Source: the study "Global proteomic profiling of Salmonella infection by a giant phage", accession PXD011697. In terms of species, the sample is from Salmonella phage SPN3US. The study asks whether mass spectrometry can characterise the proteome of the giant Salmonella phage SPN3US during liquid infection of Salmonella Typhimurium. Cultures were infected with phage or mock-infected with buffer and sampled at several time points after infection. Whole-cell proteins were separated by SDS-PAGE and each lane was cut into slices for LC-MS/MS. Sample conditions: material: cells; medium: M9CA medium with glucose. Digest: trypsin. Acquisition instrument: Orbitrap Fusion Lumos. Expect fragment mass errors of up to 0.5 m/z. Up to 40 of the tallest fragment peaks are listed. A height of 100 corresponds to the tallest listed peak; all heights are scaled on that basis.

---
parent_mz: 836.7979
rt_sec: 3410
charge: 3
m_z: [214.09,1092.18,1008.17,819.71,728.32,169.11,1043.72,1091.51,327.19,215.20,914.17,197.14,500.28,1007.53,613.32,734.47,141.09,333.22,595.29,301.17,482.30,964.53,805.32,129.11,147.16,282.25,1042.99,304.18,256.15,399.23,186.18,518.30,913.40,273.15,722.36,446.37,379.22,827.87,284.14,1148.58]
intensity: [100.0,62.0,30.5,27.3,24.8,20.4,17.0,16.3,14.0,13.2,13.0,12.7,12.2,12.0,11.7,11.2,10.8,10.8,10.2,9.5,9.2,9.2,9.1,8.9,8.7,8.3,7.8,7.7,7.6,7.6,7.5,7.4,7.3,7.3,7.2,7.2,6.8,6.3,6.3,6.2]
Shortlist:
* VNLPASTSTPQPRPEKPVYLSVK (confidence 99%)
Mods: none
Mass error: -1.2 ppm
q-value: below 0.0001
Measured neutral mass: 2507.372 Da
Order not shown by the fragments: V1-N2, S8-T9, P10-Y19, S21-V22
Labelled peaks:
147.16 → y1
333.22 → y3
446.37 → y4
819.71 → y14(2+)
913.40 → y16(2+)
964.53 → y17(2+)
1007.53 → y18(2+)
1042.99 → y19(2+)
1091.51 → y20(2+)
728.32 → y20(3+)
1148.58 → y21(2+)
214.09 → b2
327.19 → b3
129.11 → y1-H2O
197.14 → b2-NH3
186.18 → a2